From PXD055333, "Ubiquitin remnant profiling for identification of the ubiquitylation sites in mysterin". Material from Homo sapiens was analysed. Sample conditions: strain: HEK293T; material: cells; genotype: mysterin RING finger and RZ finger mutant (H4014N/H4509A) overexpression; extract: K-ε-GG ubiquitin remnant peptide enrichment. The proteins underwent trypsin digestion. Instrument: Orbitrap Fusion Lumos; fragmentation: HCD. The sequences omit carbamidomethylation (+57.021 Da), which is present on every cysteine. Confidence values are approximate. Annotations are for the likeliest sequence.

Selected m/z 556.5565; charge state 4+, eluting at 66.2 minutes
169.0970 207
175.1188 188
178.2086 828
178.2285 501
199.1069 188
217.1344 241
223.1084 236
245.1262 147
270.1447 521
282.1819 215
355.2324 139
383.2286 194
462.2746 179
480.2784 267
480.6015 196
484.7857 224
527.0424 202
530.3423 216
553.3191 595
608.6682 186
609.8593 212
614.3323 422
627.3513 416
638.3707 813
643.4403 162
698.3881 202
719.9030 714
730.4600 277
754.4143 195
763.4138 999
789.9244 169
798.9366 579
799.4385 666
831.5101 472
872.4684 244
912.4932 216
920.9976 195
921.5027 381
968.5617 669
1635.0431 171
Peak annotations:
- y1 +R, 175.12
- y3 +LK(gg), 530.34
- y5 +SL, 730.46
- y6 +T, 831.51
- y7 +H, 968.56
- y7²⁺, 484.79
- y8²⁺ +H, 553.32
- y9²⁺ +L, 609.86
- y10²⁺ +G, 638.37
- y11²⁺ +Y, 719.90
- y12²⁺ +S, 763.41
- y13²⁺ +A, 798.94
- y14²⁺ +F, 872.47
- y15²⁺ +P, 921.00
- y15³⁺, 614.33
- b2 +TP, 199.11
- b3 +A, 270.14
- b4 +I, 383.23
- b5 +P, 480.28
- b6 +F, 627.35
- b7 +A, 698.39
- y12-H2O²⁺, 754.41
- y13-H2O²⁺, 789.92
- y15-NH3²⁺, 912.49
- b5-H2O, 462.27
- a4, 355.23
- internal PA, 169.10
- internal PAI, 282.18
- y13²⁺ 13C, 799.44
- y15²⁺ 13C, 921.50
Peptide matches: {"TPAIPFASYGLHHTSLLK(gg)R": 0.98}
Molecular formula: C102H159N29O27
Monoisotopic mass: 2222.1960 Da
Error: +0.4 ppm
Explained intensity: 79%
Bonds covered: 15 of 18
Protein's organism: Homo sapiens
Neutral mass: 2222.197 Da